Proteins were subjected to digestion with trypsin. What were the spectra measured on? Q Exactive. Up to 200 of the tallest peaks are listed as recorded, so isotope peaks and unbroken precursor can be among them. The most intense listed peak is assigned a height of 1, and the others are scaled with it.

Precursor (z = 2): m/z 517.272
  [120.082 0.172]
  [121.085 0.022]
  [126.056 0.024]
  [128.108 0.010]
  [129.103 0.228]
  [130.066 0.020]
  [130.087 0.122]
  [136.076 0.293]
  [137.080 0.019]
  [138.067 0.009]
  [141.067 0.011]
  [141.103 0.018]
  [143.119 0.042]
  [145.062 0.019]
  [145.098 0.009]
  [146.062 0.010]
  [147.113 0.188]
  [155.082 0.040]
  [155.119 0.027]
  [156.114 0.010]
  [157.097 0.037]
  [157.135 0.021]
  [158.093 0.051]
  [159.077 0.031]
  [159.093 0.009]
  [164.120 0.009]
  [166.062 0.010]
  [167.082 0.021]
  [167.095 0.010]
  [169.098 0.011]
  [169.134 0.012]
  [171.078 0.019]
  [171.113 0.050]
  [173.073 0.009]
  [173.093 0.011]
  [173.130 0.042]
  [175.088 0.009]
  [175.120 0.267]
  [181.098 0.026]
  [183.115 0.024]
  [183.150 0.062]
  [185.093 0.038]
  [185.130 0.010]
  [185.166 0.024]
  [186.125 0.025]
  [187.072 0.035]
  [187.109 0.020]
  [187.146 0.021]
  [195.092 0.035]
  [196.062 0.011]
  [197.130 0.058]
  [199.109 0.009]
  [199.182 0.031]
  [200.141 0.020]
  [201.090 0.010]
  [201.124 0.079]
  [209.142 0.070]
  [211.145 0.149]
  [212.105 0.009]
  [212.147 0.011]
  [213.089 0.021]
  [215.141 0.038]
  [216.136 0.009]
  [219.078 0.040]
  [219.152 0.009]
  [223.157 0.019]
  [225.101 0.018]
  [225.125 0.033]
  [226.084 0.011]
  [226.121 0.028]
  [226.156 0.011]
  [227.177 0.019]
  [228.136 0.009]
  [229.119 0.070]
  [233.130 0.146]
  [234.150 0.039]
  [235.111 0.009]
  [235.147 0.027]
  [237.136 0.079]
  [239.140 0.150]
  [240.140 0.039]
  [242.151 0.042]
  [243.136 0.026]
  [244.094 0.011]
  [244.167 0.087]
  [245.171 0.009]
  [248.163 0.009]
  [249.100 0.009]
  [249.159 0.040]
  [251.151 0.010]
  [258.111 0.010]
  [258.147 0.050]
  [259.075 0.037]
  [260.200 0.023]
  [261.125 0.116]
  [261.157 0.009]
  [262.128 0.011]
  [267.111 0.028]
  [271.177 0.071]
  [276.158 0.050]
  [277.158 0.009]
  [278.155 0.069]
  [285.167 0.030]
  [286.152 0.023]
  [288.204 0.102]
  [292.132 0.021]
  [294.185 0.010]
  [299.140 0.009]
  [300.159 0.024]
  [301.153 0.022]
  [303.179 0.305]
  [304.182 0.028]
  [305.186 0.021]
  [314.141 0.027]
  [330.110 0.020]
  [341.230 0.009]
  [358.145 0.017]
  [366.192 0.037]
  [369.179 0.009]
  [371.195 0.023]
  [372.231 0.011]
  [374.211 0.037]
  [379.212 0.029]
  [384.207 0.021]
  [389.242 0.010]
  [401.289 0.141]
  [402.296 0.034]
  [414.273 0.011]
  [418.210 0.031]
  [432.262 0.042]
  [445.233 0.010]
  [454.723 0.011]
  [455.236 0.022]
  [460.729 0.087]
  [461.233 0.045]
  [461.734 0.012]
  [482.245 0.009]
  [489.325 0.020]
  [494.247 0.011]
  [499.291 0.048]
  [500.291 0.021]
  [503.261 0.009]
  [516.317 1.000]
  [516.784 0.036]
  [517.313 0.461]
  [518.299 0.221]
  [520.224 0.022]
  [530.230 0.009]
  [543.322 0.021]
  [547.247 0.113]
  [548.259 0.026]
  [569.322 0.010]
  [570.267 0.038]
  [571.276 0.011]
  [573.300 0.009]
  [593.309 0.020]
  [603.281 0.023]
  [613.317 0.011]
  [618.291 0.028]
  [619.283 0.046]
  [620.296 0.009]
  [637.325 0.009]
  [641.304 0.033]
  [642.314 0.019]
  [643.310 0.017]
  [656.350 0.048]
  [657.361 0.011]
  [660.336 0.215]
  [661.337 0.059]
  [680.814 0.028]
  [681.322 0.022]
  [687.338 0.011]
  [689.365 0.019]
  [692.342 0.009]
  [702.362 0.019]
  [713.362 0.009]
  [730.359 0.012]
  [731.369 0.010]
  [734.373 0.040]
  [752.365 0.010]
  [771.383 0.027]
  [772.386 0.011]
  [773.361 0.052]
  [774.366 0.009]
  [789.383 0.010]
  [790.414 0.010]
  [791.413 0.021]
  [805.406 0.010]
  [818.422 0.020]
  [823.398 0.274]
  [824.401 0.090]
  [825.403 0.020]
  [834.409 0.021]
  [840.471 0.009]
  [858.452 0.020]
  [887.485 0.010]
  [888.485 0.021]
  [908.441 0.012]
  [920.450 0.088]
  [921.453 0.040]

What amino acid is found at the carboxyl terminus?
Residue: arginine (R).

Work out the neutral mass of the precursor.
The expression (m/z − 1.00728) × 2 evaluates to 1032.529 Da.

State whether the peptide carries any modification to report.
No, none.

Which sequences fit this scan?
LPYIEDQR
Chance of being right: 0.99
Competing matches: n/a

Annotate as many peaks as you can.
immonium Y = 136.08, immonium Y iso1 = 137.08, y1-NH3 = 158.09, y1 = 175.12, a2 = 183.15, b2 = 211.15, b2 iso1 = 212.15, y2-H2O = 285.17, y2-NH3 = 286.15, y2 = 303.18, y2 iso1 = 304.18, b3 = 374.21, y3 = 418.21, y7^2 = 460.73, y7^2 iso1 = 461.23, y7^2 iso2 = 461.73, y4 = 547.25, y5 = 660.34, y5 iso1 = 661.34, y6 = 823.40, y6 iso1 = 824.40, y6 iso2 = 825.40, y7 = 920.45, y7 iso1 = 921.45